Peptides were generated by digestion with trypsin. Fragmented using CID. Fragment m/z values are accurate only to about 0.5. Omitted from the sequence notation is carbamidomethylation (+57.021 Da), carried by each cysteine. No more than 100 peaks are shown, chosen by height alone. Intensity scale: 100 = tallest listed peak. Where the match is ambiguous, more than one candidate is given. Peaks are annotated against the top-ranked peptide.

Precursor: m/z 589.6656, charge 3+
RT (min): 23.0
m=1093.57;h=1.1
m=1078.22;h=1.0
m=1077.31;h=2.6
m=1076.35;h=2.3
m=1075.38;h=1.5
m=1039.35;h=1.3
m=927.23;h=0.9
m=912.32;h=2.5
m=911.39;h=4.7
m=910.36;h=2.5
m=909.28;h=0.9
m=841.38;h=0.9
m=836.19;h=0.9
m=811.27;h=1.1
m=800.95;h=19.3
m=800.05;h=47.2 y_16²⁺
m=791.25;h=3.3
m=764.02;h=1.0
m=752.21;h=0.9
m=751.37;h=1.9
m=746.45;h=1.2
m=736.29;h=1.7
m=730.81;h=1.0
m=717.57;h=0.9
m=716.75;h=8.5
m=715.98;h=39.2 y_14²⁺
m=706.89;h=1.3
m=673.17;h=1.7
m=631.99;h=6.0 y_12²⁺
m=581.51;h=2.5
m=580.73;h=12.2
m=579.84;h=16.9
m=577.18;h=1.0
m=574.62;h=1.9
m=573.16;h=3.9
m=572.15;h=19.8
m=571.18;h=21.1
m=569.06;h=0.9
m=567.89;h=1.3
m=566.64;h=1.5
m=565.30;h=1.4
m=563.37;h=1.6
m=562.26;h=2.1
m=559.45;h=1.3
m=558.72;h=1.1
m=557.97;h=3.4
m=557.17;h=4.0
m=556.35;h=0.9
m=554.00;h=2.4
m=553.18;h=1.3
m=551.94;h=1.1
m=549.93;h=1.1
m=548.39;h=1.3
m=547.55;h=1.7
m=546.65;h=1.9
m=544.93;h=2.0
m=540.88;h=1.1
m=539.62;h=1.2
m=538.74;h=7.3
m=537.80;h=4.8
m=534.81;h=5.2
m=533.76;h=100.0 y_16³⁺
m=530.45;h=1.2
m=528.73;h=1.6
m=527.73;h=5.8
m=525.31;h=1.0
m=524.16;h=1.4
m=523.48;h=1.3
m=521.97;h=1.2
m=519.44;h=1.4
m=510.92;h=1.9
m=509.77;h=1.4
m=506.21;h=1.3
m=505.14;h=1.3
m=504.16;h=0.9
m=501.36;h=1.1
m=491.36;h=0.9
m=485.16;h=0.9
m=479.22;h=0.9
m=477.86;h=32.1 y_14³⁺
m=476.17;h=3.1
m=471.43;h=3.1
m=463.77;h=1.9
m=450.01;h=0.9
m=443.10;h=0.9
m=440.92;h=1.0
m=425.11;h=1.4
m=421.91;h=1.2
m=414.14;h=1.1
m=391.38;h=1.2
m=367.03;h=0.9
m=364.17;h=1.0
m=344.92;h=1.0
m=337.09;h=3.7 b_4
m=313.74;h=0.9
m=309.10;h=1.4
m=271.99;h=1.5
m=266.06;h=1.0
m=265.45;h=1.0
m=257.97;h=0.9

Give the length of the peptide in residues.
It has 18 residues.

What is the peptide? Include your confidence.
1) PAPAPAPAPAPAKPKEEK - 99%

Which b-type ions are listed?
b4.

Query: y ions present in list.
y12, y14 and y16.